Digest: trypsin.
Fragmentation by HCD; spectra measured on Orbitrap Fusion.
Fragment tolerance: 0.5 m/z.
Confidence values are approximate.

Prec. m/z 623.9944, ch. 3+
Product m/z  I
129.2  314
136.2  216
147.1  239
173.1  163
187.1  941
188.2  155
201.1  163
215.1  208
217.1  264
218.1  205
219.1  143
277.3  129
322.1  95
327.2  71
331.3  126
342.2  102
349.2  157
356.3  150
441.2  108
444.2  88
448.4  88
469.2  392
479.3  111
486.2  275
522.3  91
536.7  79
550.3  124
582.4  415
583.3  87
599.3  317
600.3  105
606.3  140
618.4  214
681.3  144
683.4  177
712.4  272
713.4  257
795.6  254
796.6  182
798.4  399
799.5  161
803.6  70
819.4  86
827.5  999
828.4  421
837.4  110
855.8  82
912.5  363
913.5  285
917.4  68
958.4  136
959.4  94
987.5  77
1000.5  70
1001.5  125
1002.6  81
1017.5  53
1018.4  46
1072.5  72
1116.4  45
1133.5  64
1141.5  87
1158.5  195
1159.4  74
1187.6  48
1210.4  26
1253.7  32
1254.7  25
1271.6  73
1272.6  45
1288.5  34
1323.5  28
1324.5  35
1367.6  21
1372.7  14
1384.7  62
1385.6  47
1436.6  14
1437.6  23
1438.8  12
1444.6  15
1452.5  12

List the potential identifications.
* ARQLLTDNMDILHAMK - very strong, 99%

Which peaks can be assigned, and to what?
y1-H2O 129.2, y1 147.1, b6++ 342.2, y3 349.2, b3 356.3, a4 441.2, b4 469.2, y4 486.2, b9++ 522.3, y9++ 536.7, b5 582.4, b5 isotope 583.3, y5 599.3, y5 isotope 600.3, b6 683.4, y6 712.4, b7 798.4, b7 isotope 799.5, y7 827.5, y7 isotope 828.4, b8 912.5, y8 958.4, y8 isotope 959.4, y9 1072.5, b10-NH3 1141.5, b10 1158.5, b10 isotope 1159.4, y10 1187.6, b11 1271.6, b11 isotope 1272.6, y11 1288.5, b12-NH3 1367.6, b12 1384.7, b12 isotope 1385.6

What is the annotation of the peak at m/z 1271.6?
At m/z 1271.6: b11, corresponding to the first 11 residues (ARQLLTDNMDI), charge 1+.

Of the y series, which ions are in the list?
y1, y3, y4, y5, y6, y7, y8, y9, y10 and y11.

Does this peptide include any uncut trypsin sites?
After R2; 1 in total.

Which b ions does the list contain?
b3, b4, b5, b6, b7, b8, b9, b10, b11 and b12.